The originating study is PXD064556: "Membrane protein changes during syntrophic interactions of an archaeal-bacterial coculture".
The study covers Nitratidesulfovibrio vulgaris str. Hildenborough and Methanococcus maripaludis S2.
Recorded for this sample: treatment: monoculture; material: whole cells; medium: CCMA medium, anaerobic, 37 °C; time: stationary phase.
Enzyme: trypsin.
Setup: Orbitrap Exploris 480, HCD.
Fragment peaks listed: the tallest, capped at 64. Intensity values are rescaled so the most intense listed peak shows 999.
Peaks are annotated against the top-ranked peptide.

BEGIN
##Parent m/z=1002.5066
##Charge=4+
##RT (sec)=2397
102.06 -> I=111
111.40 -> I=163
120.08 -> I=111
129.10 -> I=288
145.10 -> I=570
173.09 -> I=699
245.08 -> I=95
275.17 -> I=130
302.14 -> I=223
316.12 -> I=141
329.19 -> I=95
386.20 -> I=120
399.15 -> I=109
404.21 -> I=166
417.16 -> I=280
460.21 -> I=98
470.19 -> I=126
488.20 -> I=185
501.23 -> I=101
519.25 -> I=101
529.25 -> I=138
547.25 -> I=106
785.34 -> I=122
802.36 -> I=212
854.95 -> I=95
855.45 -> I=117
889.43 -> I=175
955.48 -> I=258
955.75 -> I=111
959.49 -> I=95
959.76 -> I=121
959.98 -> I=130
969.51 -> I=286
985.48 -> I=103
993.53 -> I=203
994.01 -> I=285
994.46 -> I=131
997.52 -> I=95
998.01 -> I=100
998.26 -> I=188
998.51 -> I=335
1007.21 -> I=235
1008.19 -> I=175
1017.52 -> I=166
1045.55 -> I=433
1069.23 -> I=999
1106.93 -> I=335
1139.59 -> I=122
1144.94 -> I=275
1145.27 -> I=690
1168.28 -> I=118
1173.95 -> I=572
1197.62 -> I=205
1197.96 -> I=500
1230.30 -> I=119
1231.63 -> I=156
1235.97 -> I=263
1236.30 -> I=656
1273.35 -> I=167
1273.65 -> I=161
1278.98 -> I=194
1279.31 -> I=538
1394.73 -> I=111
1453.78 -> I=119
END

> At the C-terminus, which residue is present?
Lysine, written K.

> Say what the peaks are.
ion	m/z
y2+ +QK	275.17
y3+ +E	404.21
y4+ +D	519.25
y7+ +QEI	889.43
y8+ +K	1017.52
y11+ +YTL	1394.73
y14++ +SQV	854.95
y25++	1453.78
y25+++	969.51
y26+++ +I	1007.21
y27+++ +D	1045.55
y28+++ +A	1069.23
y29+++ +L	1106.93
y30+++ +N	1144.94
y31+++ +S	1173.95
y32+++ +A	1197.62
y33+++ +D	1235.97
y34+++ +E	1278.98
y34++++	959.49
b2+ +TA	173.09
b3+ +E	302.14
b4+ +D	417.16
b5+ +A	488.20
b8+ +SNL	802.36
b28+++	997.52
y1-H2O+	129.10
y3-H2O+	386.20
y4-H2O+	501.23
b4-H2O+	399.15
b5-H2O+	470.19
b8-NH3+	785.34
a2+	145.10
a5+	460.21
p-H2O++++	998.01
p-NH3++++	998.26
int ED	245.08
int AED	316.12
imm. E	102.06
y14++ isotope	855.45
p-NH3++++ isotope	998.51
y30+++ isotope	1145.27
y32+++ isotope	1197.96
y33+++ isotope	1236.30
y34+++ isotope	1279.31

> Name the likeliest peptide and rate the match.
TAEDASNLADIGLEVIREGKTDSQVYTLKQEIDEQK
Probability: 99%
Could also be: n/a